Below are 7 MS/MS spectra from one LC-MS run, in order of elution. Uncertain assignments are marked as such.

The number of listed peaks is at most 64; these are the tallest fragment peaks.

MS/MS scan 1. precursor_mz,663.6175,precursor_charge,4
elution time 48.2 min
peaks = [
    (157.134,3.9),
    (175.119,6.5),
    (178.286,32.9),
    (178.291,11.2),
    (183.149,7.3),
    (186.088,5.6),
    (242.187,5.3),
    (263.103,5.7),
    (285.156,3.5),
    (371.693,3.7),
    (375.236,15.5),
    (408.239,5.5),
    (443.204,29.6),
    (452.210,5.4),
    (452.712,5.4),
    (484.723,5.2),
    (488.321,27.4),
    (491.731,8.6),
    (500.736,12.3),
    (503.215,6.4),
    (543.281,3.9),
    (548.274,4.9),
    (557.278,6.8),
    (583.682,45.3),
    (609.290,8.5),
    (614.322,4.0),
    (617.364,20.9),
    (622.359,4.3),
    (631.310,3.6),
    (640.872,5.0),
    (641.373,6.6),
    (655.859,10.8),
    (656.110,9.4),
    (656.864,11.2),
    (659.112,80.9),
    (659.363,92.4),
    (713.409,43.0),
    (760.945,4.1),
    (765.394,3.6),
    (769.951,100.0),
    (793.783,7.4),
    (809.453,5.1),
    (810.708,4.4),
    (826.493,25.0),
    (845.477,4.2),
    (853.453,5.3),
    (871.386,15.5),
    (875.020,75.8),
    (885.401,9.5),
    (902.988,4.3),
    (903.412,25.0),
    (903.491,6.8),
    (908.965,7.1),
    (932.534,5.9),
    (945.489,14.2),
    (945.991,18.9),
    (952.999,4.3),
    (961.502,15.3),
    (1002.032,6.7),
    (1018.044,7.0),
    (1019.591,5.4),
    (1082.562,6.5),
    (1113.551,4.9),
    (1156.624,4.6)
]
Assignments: 175.119 (y1 +R), 375.236 (y3 +TV), 488.321 (y4 +L), 617.364 (y5 +E), 845.477 (y7 +DL), 1156.624 (y10 +PVD), 656.864 (y11++ +R), 713.409 (y12++ +L), 769.951 (y13++ +L), 826.493 (y14++ +I), 875.020 (y15++ +P), 583.682 (y15+++), 932.534 (y16++ +D), 793.783 (y20+++), 903.412 (b7), 452.210 (b7++), 500.736 (b8++ +P), 1113.551 (b9 +I), 557.278 (b9++), 961.502 (b16++), 1018.044 (b17++ +L), 1082.562 (b18++ +E), 760.945 (y13-H2O++), 885.401 (b7-H2O), 443.204 (b7-H2O++), 491.731 (b8-H2O++), 548.274 (b9-H2O++), 659.112 (p-H2O++++), 659.363 (p-NH3++++), 263.103 (int FD), 503.215 (int PE(me)FD), 452.712 (b7++ 13C)
First choice: E(me)EKPE(me)FDPILLRPVDDLELTVR
Est. probability: 15%
Not ruled out: E(me)E(me)KPEFDPILLRPVDDLELTVR [15%]; EE(me)KPE(me)FDPILLRPVDDLELTVR [15%]; E(me)EKPEFD(me)PILLRPVDDLELTVR [10%]
Too few site-determining ions to place the modification firmly.

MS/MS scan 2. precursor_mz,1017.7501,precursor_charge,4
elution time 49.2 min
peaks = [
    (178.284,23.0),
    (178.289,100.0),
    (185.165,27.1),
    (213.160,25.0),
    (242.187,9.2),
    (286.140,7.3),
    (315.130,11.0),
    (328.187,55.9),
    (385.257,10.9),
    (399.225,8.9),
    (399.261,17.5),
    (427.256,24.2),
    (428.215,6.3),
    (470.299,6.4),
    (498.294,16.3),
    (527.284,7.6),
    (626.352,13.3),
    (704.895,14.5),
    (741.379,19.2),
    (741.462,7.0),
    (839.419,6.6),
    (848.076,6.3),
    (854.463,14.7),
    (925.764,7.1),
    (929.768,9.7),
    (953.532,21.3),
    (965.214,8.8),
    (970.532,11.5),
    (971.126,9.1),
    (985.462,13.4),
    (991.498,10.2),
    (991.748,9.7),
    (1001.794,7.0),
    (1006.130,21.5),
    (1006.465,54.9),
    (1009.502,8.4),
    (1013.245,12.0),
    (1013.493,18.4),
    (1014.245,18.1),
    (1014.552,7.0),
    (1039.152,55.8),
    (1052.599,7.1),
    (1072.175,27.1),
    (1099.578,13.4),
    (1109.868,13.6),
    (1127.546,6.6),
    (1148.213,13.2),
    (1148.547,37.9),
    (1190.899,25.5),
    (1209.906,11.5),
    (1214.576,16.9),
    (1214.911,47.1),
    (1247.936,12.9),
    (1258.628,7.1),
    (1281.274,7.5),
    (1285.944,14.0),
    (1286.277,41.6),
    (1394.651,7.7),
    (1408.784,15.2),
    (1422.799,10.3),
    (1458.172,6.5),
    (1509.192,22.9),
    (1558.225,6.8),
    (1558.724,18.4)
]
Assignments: 385.257 (y3 +PLR), 741.462 (y6 +VKE), 970.532 (y9 +GGD), 1099.578 (y10 +E), 1408.784 (y13 +PVI), 704.895 (y13++), 1458.172 (y26++), 1006.130 (y27+++ +T), 1558.225 (y28++ +V), 1039.152 (y28+++), 1072.175 (y29+++ +V), 1109.868 (y30+++ +L), 1148.213 (y31+++ +D), 1190.899 (y32+++ +Q), 1285.944 (y35+++ +DVA), 213.160 (b2 +LV), 328.187 (b3 +D), 427.256 (b4 +V), 498.294 (b5 +A), 626.352 (b6 +Q), 741.379 (b7 +D), 854.463 (b8 +L), 953.532 (b9 +V), 1052.599 (b10 +V), 185.165 (a2), 399.261 (a4), 470.299 (a5), 1013.245 (p-H2O++++), 1013.493 (p-NH3++++), 286.140 (int DVA), 315.130 (int AQD), 399.225 (int VIEG), 428.215 (int AQDL), 1006.465 (y27+++ 13C), 1148.547 (y31+++ 13C), 1286.277 (y35+++ 13C), 1558.724 (y28++ 13C)
First choice: LVDVAQDLVVTEDDC(cam)GTHE(me)GIM(ox)MTPVIEGGDVKEPLR
Est. probability: 10%
Not ruled out: LVDVAQDLVVTE(me)DDC(cam)GTHEGIM(ox)MTPVIEGGDVKEPLR [10%]; LVDVAQDLVVTEDDC(cam)GTHE(me)GIMM(ox)TPVIEGGDVKEPLR [10%]
Too few site-determining ions to place the modification firmly.

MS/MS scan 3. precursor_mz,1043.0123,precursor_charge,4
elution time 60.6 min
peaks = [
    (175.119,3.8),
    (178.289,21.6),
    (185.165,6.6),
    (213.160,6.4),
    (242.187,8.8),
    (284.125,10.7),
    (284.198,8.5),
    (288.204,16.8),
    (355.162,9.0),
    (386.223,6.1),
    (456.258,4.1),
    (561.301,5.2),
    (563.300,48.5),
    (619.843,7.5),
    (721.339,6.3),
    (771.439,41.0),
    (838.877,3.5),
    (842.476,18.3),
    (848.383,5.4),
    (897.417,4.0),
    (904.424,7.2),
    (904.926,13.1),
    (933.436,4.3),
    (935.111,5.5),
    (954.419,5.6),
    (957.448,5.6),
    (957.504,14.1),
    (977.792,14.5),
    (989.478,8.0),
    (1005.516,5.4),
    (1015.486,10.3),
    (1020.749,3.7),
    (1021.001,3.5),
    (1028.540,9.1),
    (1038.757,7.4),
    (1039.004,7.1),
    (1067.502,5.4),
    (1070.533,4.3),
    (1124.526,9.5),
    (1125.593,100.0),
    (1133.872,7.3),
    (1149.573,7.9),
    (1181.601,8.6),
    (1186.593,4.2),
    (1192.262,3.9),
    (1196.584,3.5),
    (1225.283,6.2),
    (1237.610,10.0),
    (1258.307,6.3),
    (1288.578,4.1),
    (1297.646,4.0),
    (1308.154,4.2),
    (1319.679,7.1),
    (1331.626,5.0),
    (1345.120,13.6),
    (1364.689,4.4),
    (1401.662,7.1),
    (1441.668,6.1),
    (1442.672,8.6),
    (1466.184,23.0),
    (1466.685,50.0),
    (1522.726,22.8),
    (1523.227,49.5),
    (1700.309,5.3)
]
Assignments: 175.119 (y1 +R), 288.204 (y2 +I), 561.301 (y5 +GTD), 771.439 (y7 +PI), 386.223 (y7++), 842.476 (y8 +A), 957.504 (y9 +D), 1028.540 (y10 +A), 1125.593 (y11 +P), 563.300 (y11++), 619.843 (y12++ +L), 1181.601 (y23++), 456.258 (b4), 957.448 (b9), 1070.533 (b10 +L), 904.424 (b16++), 989.478 (b18++ +GI), 1288.578 (b24++), 1345.120 (b25++ +I), 1401.662 (b26++ +I), 1466.184 (b27++ +E), 977.792 (b27+++), 1522.726 (b28++ +L), 1015.486 (b28+++), 838.877 (b15-H2O++), 1038.757 (p-NH3++++), 284.125 (int GEP), 284.198 (int LGI), 355.162 (int PADA), 904.926 (b16++ 13C), 1039.004 (p-NH3++++ 13C), 1466.685 (b27++ 13C), 1523.227 (b28++ 13C)
First choice: LRGEPSEGMLC(cam)SFSE(me)LGISDDHSGIIELPADAPIGTDIR
Est. probability: 35%

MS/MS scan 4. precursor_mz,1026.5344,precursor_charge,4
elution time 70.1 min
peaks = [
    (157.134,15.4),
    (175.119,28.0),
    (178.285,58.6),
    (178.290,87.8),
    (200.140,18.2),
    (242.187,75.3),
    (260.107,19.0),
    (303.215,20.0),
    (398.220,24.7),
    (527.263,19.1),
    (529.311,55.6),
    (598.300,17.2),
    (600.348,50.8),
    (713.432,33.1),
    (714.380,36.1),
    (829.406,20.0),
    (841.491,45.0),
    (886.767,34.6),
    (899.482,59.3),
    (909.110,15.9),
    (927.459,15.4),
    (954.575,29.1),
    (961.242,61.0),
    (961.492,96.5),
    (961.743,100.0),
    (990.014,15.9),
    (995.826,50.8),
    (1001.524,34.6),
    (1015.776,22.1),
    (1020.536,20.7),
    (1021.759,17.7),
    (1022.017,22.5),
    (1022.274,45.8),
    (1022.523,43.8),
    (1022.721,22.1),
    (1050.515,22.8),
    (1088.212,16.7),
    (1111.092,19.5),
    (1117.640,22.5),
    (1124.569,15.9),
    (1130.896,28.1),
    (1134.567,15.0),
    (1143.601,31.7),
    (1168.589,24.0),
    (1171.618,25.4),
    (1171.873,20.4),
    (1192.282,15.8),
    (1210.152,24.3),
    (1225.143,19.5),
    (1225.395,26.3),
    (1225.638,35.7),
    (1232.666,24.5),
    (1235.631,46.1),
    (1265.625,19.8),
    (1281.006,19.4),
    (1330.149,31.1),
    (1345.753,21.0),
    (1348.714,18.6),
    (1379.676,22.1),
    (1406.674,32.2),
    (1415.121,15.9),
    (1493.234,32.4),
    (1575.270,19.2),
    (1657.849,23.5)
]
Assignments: 175.119 (y1 +R), 303.215 (y2 +K), 529.311 (y4 +PE), 600.348 (y5 +A), 713.432 (y6 +L), 841.491 (y7 +Q), 954.575 (y8 +L), 1117.640 (y9 +Y), 1232.666 (y10 +D), 1345.753 (y11 +L), 1348.714 (y23++), 899.482 (y23+++), 1235.631 (y33+++), 961.242 (y34++++ +H), 398.220 (b3 +FLH), 527.263 (b4 +E), 598.300 (b5 +A), 927.459 (b8 +SEI), 1406.674 (b13), 886.767 (b24+++), 1493.234 (b27++ +VLD), 995.826 (b27+++), 1022.017 (p-NH3++++), 961.492 (y34++++ 13C), 961.743 (y34++++ 13C2), 1022.274 (p-NH3++++ 13C), 1022.523 (p-NH3++++ 13C2)
First choice: FLHEASEIVHAGDPDREGQLLVDEVLDYLQLAPEKR selected as M+1
Est. probability: 90%

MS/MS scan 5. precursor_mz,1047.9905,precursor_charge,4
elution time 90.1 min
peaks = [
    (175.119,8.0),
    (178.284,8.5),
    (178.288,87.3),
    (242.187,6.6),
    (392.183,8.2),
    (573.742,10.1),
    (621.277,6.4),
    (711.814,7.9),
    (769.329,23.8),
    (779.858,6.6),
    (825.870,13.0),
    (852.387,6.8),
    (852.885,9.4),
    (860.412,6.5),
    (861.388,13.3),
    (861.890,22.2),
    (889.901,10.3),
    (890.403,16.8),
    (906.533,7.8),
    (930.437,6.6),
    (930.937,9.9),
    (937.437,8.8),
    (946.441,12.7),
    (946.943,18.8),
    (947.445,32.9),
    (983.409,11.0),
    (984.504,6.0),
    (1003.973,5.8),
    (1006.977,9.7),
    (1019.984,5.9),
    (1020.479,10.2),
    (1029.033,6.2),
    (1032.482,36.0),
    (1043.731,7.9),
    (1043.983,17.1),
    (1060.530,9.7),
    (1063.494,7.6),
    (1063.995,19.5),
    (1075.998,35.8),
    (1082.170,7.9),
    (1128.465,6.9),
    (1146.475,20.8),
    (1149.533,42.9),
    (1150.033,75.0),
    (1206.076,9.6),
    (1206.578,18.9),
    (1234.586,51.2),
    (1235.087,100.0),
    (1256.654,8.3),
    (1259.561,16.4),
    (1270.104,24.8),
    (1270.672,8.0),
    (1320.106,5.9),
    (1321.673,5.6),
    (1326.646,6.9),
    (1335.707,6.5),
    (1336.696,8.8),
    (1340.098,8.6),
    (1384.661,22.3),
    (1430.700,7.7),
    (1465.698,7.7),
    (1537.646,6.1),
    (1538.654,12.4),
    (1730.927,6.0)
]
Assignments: 175.119 (y1 +R), 860.412 (y7), 947.445 (y8 +S), 1060.530 (y9 +L), 1270.672 (y11 +PI), 1430.700 (y12 +C(cam)), 930.437 (y15++ +YEH), 1003.973 (y16++ +F), 1032.482 (y17++ +G), 1075.998 (y18++ +S), 1149.533 (y19++ +F), 1206.076 (y20++ +L), 1234.586 (y21++ +G), 1270.104 (y22++ +A), 1326.646 (y23++ +L), 1465.698 (y25++ +YD), 983.409 (b9), 1146.475 (b10 +Y), 573.742 (b10++), 1259.561 (b11 +L), 711.814 (b12++ +Y), 1537.646 (b13 +D), 769.329 (b13++), 825.870 (b14++ +L), 861.388 (b15++ +A), 889.901 (b16++ +G), 946.441 (b17++ +L), 1019.984 (b18++ +F), 1063.494 (b19++ +S), 1128.465 (b10-H2O), 621.277 (b11-H2O++), 852.387 (b15-H2O++), 937.437 (b17-H2O++), 1043.731 (p-NH3++++), 392.183 (int LYD), 852.885 (b15-H2O++ 13C), 861.890 (b15++ 13C), 890.403 (b16++ 13C), 930.937 (y15++ 13C), 946.943 (b17++ 13C), 1020.479 (b18++ 13C), 1043.983 (p-NH3++++ 13C), 1150.033 (y19++ 13C), 1206.578 (y20++ 13C), 1235.087 (y21++ 13C)
First choice: EGTPHVMC(cam)AYLYDLAGLFSGFYEHC(cam)PILSAE(me)NEEVR
Est. probability: 30%
Not ruled out: EGTPHVMC(cam)AYLYDLAGLFSGFYEHC(cam)PILSAENE(me)EVR [30%]; EGTPHVMC(cam)AYLYDLAGLFSGFYEHC(cam)PILSAENEE(me)VR [30%]
Too few site-determining ions to place the modification firmly.

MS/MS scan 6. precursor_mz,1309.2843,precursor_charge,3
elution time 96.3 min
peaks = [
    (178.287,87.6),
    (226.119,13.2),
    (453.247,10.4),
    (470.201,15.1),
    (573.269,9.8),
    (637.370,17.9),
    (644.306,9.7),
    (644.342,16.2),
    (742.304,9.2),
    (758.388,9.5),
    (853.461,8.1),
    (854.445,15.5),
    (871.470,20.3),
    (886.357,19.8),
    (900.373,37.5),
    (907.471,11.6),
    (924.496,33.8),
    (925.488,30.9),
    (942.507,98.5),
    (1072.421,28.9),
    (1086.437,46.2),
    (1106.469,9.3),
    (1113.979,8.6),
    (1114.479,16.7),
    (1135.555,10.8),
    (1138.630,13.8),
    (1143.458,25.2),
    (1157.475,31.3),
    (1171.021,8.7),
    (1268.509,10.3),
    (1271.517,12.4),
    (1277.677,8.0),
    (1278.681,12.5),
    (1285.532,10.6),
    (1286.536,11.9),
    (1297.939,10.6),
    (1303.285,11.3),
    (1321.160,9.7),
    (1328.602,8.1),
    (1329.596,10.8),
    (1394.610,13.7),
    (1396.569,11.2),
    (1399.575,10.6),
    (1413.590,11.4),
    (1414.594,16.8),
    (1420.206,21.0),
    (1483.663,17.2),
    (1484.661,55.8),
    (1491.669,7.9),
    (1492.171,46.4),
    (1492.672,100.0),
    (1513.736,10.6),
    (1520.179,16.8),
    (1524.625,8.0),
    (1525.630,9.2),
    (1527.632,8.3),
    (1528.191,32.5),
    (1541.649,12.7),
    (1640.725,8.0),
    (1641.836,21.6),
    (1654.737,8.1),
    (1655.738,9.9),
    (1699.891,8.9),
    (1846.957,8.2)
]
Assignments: 470.201 (y4), 886.357 (y8), 1072.421 (y10 +GE), 1143.458 (y11 +A), 1271.517 (y12 +Q), 1399.575 (y13 +Q), 1527.632 (y14 +Q), 1640.725 (y15 +L), 1394.610 (y24++), 1492.672 (y26++ +PV), 1528.191 (y27++ +A), 644.342 (b6), 758.388 (b7 +N), 871.470 (b8 +L), 942.507 (b9 +A), 1138.630 (b11 +PV), 1483.663 (y26-H2O++), 853.461 (b8-H2O), 854.445 (b8-NH3), 924.496 (b9-H2O), 925.488 (b9-NH3), 226.119 (int PQ), 453.247 (int PQLN), 573.269 (int PVNFD), 637.370 (int PQLNLA), 644.306 (int PVNFDA)
First choice: GTFPQLNLAPVNFDALFM(diox)NYLQQQAGEGTEEHQDA
Est. probability: 35%

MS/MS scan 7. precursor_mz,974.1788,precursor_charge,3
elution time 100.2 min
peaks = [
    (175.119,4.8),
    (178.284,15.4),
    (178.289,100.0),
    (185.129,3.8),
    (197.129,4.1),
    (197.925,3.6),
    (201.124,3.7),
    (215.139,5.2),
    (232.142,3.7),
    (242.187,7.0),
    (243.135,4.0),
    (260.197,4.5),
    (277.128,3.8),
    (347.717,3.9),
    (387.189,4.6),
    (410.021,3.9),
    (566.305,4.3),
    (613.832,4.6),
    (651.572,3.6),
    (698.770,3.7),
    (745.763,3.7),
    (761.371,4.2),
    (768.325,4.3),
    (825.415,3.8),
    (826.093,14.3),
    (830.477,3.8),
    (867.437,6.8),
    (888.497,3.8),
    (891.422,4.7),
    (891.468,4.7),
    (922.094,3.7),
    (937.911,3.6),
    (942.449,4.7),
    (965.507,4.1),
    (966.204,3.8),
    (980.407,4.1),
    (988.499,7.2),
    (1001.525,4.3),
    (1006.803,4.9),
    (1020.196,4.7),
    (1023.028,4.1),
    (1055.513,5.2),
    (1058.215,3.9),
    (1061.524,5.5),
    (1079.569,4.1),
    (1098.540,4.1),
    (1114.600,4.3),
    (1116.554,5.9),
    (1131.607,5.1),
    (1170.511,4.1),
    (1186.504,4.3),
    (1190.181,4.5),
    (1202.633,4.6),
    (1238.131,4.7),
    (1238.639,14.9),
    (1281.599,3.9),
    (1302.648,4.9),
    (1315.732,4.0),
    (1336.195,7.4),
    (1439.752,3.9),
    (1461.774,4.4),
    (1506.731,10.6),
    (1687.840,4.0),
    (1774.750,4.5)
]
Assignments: 761.371 (y6), 988.499 (y8 +NL), 1116.554 (y9 +Q), 1302.648 (y10 +W), 1506.731 (y12 +GF), 243.135 (b2 +E(me)V), 1131.607 (b12), 1315.732 (b14 +LA), 387.189 (y3-NH3), 1098.540 (y9-H2O), 215.139 (a2)
First choice: E(me)VTALGAAYLAGLAVGFWQNLDELQEK
Est. probability: 35%

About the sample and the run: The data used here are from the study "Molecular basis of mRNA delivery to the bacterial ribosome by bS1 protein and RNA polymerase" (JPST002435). Sample organism: Escherichia coli. The sample: fraction: peptide SEC fraction 5. Protease for the digest: trypsin. Instrument used: Orbitrap Fusion Lumos. Fragmentation used: HCD.